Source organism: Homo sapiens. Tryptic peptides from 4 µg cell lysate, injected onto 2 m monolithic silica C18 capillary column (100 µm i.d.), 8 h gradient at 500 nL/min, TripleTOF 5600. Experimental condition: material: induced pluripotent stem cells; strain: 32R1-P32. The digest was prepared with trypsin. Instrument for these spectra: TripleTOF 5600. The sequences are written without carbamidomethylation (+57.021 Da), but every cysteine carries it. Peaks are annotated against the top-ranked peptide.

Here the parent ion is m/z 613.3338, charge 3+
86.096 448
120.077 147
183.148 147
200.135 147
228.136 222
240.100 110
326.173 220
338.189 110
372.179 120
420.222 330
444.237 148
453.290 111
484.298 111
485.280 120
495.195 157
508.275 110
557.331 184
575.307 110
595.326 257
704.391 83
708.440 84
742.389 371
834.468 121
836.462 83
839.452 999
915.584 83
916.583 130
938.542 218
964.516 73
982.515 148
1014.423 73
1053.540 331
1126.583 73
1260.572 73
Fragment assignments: 338.19 (y2 +YR), 595.33 (y5 +SGL), 742.39 (y6 +F), 839.45 (y7 +P), 420.22 (y7^2+), 1053.54 (y9 +DV), 228.14 (b2 +NL), 575.31 (y10-NH3^2+), 982.52 (b9-NH3), 326.17 (internal PID), 86.10 (imm L/I)
Likeliest peptide: NLFSLPIDVPFSGLYR (90%)
Molecular formula: C88H132N20O23
Mass error: +1.2 ppm
Intensity explained: 57%
Precursor neutral mass: 1836.980 Da